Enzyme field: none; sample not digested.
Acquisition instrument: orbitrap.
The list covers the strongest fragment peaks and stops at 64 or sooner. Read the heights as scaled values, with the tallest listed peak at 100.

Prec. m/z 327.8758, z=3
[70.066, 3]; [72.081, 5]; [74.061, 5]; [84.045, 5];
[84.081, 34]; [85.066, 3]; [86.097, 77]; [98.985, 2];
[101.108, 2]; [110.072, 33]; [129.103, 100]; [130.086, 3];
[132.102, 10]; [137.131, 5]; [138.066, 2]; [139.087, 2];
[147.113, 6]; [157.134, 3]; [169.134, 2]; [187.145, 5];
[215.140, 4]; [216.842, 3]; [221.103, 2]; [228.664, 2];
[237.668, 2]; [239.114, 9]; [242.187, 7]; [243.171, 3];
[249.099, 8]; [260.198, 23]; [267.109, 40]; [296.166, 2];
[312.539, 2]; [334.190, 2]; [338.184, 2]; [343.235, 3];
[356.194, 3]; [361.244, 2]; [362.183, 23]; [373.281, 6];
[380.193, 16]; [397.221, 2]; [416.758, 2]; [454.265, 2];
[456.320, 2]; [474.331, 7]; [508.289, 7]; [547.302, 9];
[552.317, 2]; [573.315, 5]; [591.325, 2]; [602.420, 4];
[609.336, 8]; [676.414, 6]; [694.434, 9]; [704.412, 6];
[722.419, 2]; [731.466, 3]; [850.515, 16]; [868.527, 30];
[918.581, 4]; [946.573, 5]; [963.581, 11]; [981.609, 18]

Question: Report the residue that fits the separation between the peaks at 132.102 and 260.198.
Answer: The distance between the peaks is 128.096, which fits the residue mass of lysine (K), 128.095.

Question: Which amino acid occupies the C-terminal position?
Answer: Leucine or isoleucine, symbol L/I.

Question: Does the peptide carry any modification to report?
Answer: No modifications to list.

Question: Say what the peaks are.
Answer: 132.102 [y1], 260.198 [y2], 373.281 [y3], 187.145 [y3++], 474.331 [y4], 237.668 [y4++], 602.420 [y5], 267.109 [b2], 380.193 [b3], 508.289 [b4], 609.336 [b5], 722.419 [b6], 850.515 [b7], 242.187 [y2-H2O], 243.171 [y2-NH3], 456.320 [y4-H2O], 228.664 [y4-H2O++], 249.099 [b2-H2O], 362.183 [b3-H2O], 591.325 [b5-H2O], 296.166 [b5-H2O++], 704.412 [b6-H2O], 416.758 [b7-H2O++], 239.114 [a2], 981.609 [precursor], 215.140 [internal-TI], 343.235 [internal-IKT], 74.061 [immonium T], 84.045 [immonium E-H2O], 84.081 [immonium K-NH3], 86.097 [immonium L/I], 101.108 [immonium K], 110.072 [immonium H]

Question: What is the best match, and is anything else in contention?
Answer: HEIKTIKI
Certainty: 0.99

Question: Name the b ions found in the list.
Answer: b2, b3, b4, b5, b6 and b7.

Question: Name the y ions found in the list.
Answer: y1, y2, y3, y4 and y5.